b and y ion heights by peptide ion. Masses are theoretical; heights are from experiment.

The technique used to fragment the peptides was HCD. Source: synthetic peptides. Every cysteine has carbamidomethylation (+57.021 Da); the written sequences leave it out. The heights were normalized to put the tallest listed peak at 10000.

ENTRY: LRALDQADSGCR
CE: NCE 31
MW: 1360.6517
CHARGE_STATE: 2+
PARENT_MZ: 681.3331
175.119|1199 y1
270.192|842 b2
341.230|169 b3
392.171|167 y3
454.314|238 b4
479.203|10000 y4
569.341|7446 b5
594.230|467 y5
624.791|423 y11 2+
665.267|692 y6
697.399|607 b6
768.436|562 b7
793.326|6450 y7
883.463|8208 b8
908.353|1396 y8
970.495|480 b9
1021.437|750 y9
1027.517|479 b10
1092.474|2042 y10
1187.547|555 b11

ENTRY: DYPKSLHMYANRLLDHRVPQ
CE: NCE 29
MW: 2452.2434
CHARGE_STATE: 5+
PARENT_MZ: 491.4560
147.076|7056 y1
244.129|5820 y2
279.098|4050 b2
318.682|2477 y5 2+
343.198|1016 y3
421.214|1787 b7 2+
494.604|1710 y12 3+
499.299|2061 y4
538.284|4944 y13 3+
583.970|4736 y14 3+
606.638|2084 b15 3+
624.352|2255 y10 2+
636.358|7583 y5
650.676|8760 y16 3+
659.871|5347 y11 2+
693.374|10000 y17 3+
704.361|1143 b6
741.402|8877 y12 2+
751.385|669 y6
806.922|5103 y13 2+
875.452|1156 y14 2+

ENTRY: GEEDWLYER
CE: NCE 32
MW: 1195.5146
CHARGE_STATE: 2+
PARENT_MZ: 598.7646
175.119|3037 y1
187.071|8149 b2
304.162|2607 y2
316.114|778 b3
383.698|246 y5 2+
431.141|1251 b4
467.225|10000 y3
570.254|56 y8 2+
580.309|9282 y4
617.220|696 b5
730.304|165 b6
766.388|9102 y5
881.415|7344 y6
1010.458|6870 y7

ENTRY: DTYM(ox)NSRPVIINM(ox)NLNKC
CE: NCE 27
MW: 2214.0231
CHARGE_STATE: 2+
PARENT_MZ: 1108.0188
307.143|8408 y2
421.186|8394 y3
534.270|2158 y4
648.313|2214 y5
710.848|1313 b12 2+
784.366|1647 b13 2+
795.349|1225 y6
841.387|1787 b14 2+
844.932|1163 y14 2+
884.357|5688 b7
897.929|3806 b15 2+
909.392|4731 y7
918.450|1527 y15 2+
954.951|1757 b16 2+
999.982|1636 y16 2+
1018.998|5625 b17 2+
1022.476|4585 y8
1050.505|8047 y17 2+
1080.478|3245 b9
1135.560|3547 y9
1193.562|6313 b10
1306.646|10000 b11
1331.681|3120 y11
1420.689|3008 b12
1567.724|2007 b13
1794.851|4302 b15
1908.894|1510 b16

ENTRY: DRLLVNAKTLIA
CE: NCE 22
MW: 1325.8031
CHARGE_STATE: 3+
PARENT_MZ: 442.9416
203.139|867 y2
272.135|208 b2
365.727|155 y7 2+
385.219|508 b3
391.730|191 b7 2+
455.777|250 b8 2+
498.303|3730 b4
506.301|1533 b9 2+
562.843|10000 b10 2+
597.372|3506 b5
606.395|239 y11 2+
616.403|416 y6
619.385|3125 b11 2+
711.415|1102 b6
730.446|907 y7
782.452|1936 b7
910.547|618 b8

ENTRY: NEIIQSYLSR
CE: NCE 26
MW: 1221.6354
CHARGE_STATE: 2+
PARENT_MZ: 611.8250
175.119|215 y1
244.093|7578 b2
262.151|787 y2
357.177|7026 b3
375.235|634 y3
377.198|198 y6 2+
433.740|392 y7 2+
470.261|1006 b4
490.282|357 y8 2+
538.298|892 y4
554.803|64 y9 2+
598.320|174 b5
625.330|3450 y5
685.352|147 b6
753.389|7085 y6
866.473|10000 y7
979.557|5171 y8
1108.600|75 y9

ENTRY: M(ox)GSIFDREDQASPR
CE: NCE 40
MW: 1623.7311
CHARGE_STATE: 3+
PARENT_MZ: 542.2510
175.119|3586 y1
205.064|3767 b2
272.172|2666 y2
292.096|726 b3
359.204|1823 y3
430.241|2725 y4
479.739|6567 y8 2+
537.252|2864 y9 2+
558.299|6450 y5
610.786|10000 y10 2+
667.328|5215 y11 2+
673.326|1691 y6
710.844|2915 y12 2+
739.355|2917 y13 2+
802.369|2124 y7

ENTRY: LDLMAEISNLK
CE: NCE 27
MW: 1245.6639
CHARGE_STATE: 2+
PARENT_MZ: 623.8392
147.113|396 y1
229.118|3333 b2
260.197|406 y2
342.202|4712 b3
374.240|623 y3
453.242|261 y8 2+
461.272|1936 y4
473.243|476 b4
509.784|729 y9 2+
544.280|380 b5
574.356|1860 y5
673.323|529 b6
703.398|3438 y6
774.436|10000 y7
786.407|150 b7
905.476|5352 y8
987.482|84 b9
1018.560|2404 y9
1100.566|51 b10
1133.587|1421 y10